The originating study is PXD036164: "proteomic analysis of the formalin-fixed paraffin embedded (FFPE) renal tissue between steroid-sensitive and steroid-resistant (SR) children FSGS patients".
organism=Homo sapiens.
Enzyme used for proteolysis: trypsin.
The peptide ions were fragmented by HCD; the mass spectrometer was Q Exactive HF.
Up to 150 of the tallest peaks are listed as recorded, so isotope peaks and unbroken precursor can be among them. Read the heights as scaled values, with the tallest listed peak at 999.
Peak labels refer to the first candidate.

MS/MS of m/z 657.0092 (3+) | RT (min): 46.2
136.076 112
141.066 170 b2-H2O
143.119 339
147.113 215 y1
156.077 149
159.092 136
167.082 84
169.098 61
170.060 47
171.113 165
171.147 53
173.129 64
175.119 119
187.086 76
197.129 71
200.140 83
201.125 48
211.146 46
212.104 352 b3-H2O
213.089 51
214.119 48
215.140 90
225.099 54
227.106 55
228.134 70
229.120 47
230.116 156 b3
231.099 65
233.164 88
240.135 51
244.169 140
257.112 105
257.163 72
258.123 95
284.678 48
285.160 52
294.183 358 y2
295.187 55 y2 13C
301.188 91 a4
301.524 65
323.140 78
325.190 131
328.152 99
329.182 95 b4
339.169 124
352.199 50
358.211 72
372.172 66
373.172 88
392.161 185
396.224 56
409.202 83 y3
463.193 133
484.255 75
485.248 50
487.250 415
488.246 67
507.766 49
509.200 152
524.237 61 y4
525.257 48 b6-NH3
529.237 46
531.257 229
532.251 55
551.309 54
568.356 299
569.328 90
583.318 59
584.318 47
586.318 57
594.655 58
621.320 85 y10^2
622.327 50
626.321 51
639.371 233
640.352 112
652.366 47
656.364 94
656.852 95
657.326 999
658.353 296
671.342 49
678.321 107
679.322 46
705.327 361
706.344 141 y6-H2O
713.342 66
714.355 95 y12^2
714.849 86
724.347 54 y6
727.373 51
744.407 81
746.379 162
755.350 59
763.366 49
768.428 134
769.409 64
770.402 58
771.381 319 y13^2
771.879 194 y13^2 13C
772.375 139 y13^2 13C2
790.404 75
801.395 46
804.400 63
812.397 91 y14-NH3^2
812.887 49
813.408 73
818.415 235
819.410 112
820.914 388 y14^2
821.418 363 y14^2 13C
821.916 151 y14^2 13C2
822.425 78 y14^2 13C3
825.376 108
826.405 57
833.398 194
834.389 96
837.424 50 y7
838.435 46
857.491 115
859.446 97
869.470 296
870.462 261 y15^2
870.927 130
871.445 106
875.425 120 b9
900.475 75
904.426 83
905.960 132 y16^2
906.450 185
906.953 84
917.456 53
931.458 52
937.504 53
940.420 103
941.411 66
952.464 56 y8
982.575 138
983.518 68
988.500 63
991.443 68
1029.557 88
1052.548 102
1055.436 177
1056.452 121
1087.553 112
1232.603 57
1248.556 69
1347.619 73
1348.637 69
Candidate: GTAVVNGEFK[Methyl]DLSLDDFK, 85%
Modifications: methylation on K10
Precursor error: +11.0 ppm
Share of listed intensity explained: 25%
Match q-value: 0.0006